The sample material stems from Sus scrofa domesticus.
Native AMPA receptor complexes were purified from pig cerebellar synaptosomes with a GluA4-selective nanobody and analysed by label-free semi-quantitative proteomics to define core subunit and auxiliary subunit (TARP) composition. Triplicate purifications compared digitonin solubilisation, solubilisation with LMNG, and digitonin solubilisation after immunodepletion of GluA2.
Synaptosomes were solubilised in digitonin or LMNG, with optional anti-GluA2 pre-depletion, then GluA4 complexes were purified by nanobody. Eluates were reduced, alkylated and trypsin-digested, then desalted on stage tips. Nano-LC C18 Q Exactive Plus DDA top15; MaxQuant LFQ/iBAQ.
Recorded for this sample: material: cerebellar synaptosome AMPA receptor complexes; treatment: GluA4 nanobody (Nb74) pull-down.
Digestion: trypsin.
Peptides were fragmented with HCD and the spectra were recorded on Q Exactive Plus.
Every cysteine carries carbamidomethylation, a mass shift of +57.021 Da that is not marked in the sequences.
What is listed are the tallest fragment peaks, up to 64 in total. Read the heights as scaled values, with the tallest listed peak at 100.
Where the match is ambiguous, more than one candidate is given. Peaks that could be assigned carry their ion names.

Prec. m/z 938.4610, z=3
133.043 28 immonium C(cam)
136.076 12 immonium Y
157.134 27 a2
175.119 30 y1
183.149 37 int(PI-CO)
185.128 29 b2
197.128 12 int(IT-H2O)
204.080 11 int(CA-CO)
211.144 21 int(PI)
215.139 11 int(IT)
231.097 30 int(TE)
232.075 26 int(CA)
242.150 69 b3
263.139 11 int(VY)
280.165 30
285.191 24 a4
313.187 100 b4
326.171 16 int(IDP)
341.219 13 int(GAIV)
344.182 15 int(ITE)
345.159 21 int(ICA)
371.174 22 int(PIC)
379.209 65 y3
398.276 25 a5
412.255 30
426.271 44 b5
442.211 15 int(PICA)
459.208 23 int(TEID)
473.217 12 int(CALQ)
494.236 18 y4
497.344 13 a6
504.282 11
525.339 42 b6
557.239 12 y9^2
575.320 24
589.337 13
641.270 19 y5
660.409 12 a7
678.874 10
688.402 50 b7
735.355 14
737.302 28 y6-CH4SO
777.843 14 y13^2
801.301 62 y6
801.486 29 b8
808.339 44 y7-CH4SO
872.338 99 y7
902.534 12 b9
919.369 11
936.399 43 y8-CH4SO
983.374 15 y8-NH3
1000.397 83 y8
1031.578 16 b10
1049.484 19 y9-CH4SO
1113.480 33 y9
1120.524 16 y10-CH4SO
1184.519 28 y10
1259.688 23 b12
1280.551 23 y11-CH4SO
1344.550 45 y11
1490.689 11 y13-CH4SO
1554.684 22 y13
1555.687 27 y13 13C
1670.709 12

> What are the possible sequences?
1. ALGAIVYITEIDPICALQACM(ox)DGFR: 99%

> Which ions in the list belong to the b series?
b2, b3, b4, b5, b6, b7, b8, b9, b10 and b12.

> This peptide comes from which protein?
Adenosylhomocysteinase (AHCYL1, A0A4X1TEF2), residues 332 to 356; number of other genes with the same peptide: 1.

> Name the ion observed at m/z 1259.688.
m/z 1259.688 = b12; the first 12 residues (ALGAIVYITEID), charge 1+.